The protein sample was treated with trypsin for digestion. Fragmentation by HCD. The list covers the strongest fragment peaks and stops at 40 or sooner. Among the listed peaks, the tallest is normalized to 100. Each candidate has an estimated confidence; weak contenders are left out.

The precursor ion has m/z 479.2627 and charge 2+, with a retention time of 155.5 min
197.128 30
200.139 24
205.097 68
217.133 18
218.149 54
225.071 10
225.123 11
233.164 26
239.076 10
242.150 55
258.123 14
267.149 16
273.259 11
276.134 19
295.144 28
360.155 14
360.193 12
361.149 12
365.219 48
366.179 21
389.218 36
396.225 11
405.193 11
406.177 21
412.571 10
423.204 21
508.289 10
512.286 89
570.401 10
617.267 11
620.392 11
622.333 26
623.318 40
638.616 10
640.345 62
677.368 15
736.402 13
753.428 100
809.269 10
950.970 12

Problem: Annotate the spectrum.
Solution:
y2 +AK: 218.149
y3 +F: 365.219
y4 +F: 512.286
y5 +Q: 640.345
y6 +L: 753.428
b2 +GF: 205.097
y2-H2O: 200.139
y5-NH3: 623.318
y6-NH3: 736.402
int. LQ: 242.150
int. FF-CO: 267.149
int. QF: 276.134
int. FF: 295.144
int. FFA: 366.179
int. FLQ: 389.218
int. QFF: 423.204

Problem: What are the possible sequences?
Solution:
1. GFLQFFAK (confidence 99%)